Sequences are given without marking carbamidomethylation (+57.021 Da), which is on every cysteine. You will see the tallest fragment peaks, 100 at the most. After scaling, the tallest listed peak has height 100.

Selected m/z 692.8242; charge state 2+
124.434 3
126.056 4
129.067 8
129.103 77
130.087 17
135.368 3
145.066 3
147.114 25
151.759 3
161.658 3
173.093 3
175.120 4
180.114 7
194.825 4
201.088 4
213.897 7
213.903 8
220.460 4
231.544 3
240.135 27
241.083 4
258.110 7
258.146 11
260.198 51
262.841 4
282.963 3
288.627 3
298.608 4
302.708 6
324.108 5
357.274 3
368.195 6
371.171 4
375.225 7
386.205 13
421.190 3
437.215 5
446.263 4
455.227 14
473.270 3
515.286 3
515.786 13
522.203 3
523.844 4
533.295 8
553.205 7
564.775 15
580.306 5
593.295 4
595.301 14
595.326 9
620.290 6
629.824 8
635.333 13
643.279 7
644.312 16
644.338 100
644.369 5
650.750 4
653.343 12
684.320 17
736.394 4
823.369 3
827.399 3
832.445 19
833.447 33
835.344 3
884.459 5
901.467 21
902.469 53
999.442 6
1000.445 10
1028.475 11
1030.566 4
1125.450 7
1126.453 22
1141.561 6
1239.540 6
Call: GAEKS(ph)PTTSADLK
Confidence: 99%
Chemical formula: C54H94N15O25P
Calculated monoisotopic mass: 1383.6283 Da
Bond coverage: 9 of 12
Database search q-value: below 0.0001
Organism: Homo sapiens
Identified fragments: 129.067 = b2; 129.103 = y1-H2O; 130.087 = y1-NH3; 147.114 = y1; 258.110 = b3; 260.198 = y2; 375.225 = y3; 386.205 = b4; 446.263 = y4; 455.227 = b5-H3PO4; 515.286 = y5-H2O; 533.295 = y5; 553.205 = b5; 832.445 = y8; 901.467 = y9-H3PO4; 999.442 = y9; 1125.450 = b11

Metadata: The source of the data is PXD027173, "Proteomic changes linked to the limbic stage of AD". This sample is of Homo sapiens origin. The sample: material: brain tissue, perirhinal cortex; clinical group: Alzheimer's disease (Braak stage III-IV); extract: Fe(III)-IMAC phosphopeptide enrichment. Digestion protease: trypsin. MS2 spectra: HCD, acquired on Q Exactive HF.